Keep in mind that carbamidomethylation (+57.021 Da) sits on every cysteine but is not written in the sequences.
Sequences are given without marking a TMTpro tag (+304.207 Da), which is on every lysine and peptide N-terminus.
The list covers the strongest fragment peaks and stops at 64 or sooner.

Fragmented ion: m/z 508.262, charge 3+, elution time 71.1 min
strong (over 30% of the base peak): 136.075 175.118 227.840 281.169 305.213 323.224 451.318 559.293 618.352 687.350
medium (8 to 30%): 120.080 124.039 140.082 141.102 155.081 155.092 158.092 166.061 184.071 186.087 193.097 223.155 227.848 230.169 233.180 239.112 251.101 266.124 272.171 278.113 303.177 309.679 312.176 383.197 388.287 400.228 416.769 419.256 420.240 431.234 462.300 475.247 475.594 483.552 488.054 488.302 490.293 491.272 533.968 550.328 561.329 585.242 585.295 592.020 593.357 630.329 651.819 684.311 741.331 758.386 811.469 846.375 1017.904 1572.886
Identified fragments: 175.118 y1 +R, 303.177 y3 +GA, 431.234 y5 +GA, 559.293 y7 +GA, 630.329 y8 +A, 687.350 y9 +G, 758.386 y10 +A, 419.256 b2 +GG, 490.293 b3 +A, 561.329 b4 +A, 618.352 b5 +G, 158.092 y1-NH3, 462.300 a3, 186.087 GAG internal, 305.213 whole tag
What it could be:
- GGAAGM[+15.9949]AGAGAGAGAR: very high, 99%
Calculated monoisotopic mass: 1521.7643 Da
Cleavages seen: 11 of 15
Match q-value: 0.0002
Source protein: Mitochondrial carrier homolog 1 (MTCH1, Q9NZJ7)
Location: 14-29
Organism: Homo sapiens
Residues the ladder does not order: G1-G2, G10-A11, G12-A13, G14-A15

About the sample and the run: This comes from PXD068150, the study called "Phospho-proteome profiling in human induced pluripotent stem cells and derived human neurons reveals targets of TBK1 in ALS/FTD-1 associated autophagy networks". The sample was taken from Homo sapiens. Sample conditions: method: TMTpro 18-plex, Orbitrap HCD MS2. Proteins were digested with trypsin. For these spectra the fragmentation method was HCD.